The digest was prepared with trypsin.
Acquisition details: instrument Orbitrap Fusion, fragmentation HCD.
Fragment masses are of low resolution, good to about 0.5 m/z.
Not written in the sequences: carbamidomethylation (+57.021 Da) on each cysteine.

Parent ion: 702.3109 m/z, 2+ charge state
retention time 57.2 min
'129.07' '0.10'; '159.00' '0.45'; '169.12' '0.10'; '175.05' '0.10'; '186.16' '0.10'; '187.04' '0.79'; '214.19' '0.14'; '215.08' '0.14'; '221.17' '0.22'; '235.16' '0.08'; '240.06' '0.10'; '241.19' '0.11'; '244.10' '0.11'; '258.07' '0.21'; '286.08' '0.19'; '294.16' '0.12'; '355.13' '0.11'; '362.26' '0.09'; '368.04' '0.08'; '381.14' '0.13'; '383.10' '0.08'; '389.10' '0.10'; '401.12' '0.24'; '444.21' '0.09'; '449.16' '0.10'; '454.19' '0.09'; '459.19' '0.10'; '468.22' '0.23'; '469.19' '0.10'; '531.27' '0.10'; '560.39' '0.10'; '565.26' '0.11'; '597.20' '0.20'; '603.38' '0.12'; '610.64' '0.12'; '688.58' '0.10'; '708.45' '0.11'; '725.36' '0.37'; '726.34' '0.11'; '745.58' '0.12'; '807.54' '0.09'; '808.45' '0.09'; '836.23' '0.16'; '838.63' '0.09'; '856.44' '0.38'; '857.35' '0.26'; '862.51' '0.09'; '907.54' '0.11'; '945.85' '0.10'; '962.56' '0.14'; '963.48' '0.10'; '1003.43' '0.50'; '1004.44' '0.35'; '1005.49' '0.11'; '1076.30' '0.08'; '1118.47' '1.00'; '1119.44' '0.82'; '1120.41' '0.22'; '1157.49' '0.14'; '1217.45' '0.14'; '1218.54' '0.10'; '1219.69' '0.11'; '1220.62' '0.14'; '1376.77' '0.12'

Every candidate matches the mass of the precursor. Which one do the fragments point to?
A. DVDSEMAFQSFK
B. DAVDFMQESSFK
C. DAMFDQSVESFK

The answer is DAVDFMQESSFK, option B.

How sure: 99%
Labelled peaks:
- 129.07: y1-18
- 159.00: a2
- 169.12: b2-18
- 187.04: b2
- 258.07: a3
- 286.08: b3
- 294.16: y2
- 381.14: y3
- 383.10: b4-18
- 401.12: b4
- 468.22: y4
- 597.20: y5
- 725.36: y6
- 726.34: y6+i
- 856.44: y7
- 857.35: y7+i
- 1003.43: y8
- 1004.44: y8+i
- 1118.47: y9
- 1119.44: y9+i
- 1217.45: y10
- 1218.54: y10+i